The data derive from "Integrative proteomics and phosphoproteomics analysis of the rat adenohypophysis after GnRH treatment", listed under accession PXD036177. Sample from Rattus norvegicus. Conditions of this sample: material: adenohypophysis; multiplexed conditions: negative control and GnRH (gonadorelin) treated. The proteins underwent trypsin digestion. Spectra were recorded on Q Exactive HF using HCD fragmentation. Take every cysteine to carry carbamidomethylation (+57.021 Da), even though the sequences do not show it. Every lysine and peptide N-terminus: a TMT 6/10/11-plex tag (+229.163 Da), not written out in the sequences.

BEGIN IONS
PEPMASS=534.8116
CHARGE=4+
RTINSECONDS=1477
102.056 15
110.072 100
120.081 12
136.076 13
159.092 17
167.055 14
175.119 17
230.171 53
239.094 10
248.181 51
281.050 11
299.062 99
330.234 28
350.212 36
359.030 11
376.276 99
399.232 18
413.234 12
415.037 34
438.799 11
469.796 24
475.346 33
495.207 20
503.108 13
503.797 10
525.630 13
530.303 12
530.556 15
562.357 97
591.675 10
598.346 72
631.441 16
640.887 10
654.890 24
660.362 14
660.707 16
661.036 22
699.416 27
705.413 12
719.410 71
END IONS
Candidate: HVKDEQIEHWK [very high]
Elemental formula: C89[13C]12H157N22[15N]3O25
Theoretical neutral mass: 2135.2096 Da
Precursor error: +3.6 ppm
Matched intensity: 58%
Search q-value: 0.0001
Species: Rattus norvegicus
Observed mass: 2135.217 Da
Residues whose order the peaks leave open: H1-D4, E5-Q6
Ion assignments: 376.276 [y1], 562.357 [y2], 699.416 [y3], 350.212 [y3^2], 469.796 [b4^2], 598.346 [b6^2], 399.232 [b6^3], 654.890 [b7^2], 719.410 [b8^2], 525.630 [b9^3], 530.303 [prec-H2O^4], 530.556 [prec-NH3^4], 102.056 [immonium E], 110.072 [immonium H], 159.092 [immonium W], 230.171 [whole tag]